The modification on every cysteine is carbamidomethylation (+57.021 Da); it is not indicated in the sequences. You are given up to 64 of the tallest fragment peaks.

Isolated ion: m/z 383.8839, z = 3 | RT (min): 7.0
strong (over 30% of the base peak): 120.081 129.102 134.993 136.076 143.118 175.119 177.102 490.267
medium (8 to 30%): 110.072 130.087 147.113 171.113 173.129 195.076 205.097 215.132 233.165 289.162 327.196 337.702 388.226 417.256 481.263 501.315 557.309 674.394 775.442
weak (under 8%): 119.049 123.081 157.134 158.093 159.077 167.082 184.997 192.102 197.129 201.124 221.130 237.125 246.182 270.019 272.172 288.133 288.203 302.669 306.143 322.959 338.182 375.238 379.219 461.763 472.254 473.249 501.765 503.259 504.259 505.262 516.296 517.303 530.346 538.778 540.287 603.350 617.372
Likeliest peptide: AVGFTVVPGFR
ID confidence: likely
Peak labels: 120.081 imm(F), 143.118 a2, 158.093 y1-NH3, 171.113 b2, 173.129 int TV-CO, 175.119 y1, 177.102 int GF-CO, 197.129 int VP, 201.124 int TV, 205.097 int GF, 288.133 int GFT-H2O, 306.143 int GFT, 337.702 y6++, 379.219 y7-H2O++, 388.226 y7++, 461.763 y8++, 481.263 y9-H2O++, 490.267 y9++, 557.309 b6-H2O, 674.394 b7, 775.442 y7

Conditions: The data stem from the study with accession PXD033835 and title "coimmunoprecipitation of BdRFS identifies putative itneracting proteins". The biological material was derived from Brachypodium distachyon. Sample conditions: material: leaf; health: healthy; extract: co-immunoprecipitation eluate, in-gel trypsin digest. Enzyme used for proteolysis: trypsin. MS2 spectra: HCD, acquired on Q Exactive HF.